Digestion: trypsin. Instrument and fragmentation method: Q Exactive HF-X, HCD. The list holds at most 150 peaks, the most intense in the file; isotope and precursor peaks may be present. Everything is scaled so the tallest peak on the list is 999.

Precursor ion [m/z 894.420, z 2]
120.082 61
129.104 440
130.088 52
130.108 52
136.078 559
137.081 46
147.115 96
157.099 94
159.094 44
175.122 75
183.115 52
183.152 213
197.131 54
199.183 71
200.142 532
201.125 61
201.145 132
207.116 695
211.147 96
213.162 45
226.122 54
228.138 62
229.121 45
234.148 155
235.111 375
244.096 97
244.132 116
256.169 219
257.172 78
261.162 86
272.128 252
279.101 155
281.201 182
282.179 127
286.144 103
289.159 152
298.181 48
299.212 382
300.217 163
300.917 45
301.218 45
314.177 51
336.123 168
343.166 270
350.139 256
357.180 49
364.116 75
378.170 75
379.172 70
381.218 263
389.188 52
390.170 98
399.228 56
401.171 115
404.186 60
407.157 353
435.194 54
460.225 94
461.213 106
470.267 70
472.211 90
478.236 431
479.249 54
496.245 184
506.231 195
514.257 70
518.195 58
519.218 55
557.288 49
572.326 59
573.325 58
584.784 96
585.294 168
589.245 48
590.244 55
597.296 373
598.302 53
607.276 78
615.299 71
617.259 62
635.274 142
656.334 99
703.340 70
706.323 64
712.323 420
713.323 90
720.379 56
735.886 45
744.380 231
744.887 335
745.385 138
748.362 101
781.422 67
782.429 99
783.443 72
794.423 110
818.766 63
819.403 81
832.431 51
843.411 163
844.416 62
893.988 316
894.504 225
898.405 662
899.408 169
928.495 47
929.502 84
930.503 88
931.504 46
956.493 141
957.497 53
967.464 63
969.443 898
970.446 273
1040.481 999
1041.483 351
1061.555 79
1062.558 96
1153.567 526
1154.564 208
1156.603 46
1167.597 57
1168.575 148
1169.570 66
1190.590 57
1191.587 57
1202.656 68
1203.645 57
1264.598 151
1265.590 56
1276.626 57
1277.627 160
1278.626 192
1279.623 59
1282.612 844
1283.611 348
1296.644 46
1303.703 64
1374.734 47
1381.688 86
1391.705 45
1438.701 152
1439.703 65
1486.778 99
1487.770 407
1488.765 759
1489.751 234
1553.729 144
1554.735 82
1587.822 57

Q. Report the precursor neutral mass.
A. 1786.825 Da. Working: subtract the proton mass 1.00728 from the m/z, then multiply by 2.

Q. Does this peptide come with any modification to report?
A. No, none to report.

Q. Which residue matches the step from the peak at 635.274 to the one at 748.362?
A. A residue mass of 113.084, that of leucine or isoleucine (L/I), matches the observed gap of 113.088.

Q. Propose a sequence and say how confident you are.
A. AYDGVELAAWDTDFSK (confidence 99%)

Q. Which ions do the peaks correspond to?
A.
- 120.082: imm F
- 129.104: y1-H2O
- 130.088: y1-NH3
- 130.108: y1-H2O iso1
- 136.078: imm Y
- 137.081: imm Y iso1
- 147.115: y1
- 157.099: internal GV
- 159.094: imm W
- 201.125: internal VE-CO
- 207.116: a2
- 229.121: internal VE
- 234.148: y2
- 235.111: b2
- 256.169: internal LAA
- 257.172: internal LAA iso1
- 272.128: internal DGV
- 279.101: internal YD
- 286.144: internal GVE
- 314.177: internal ELA
- 336.123: internal YDG
- 350.139: b3
- 381.218: y3
- 399.228: internal GVEL
- 401.171: internal DGVE
- 407.157: b4
- 435.194: internal YDGV
- 478.236: y4-H2O
- 496.245: y4
- 506.231: b5
- 518.195: internal WDTD
- 597.296: y5
- 598.302: y5 iso1
- 607.276: a6
- 617.259: b6-H2O
- 635.274: b6
- 712.323: y6
- 713.323: y6 iso1
- 748.362: b7
- 819.403: b8
- 898.405: y7
- 899.408: y7 iso1
- 969.443: y8
- 970.446: y8 iso1
- 1040.481: y9
- 1041.483: y9 iso1
- 1153.567: y10
- 1154.564: y10 iso1
- 1264.598: y11-H2O
- 1282.612: y11
- 1283.611: y11 iso1
- 1381.688: y12
- 1438.701: y13
- 1439.703: y13 iso1
- 1553.729: y14
- 1554.735: y14 iso1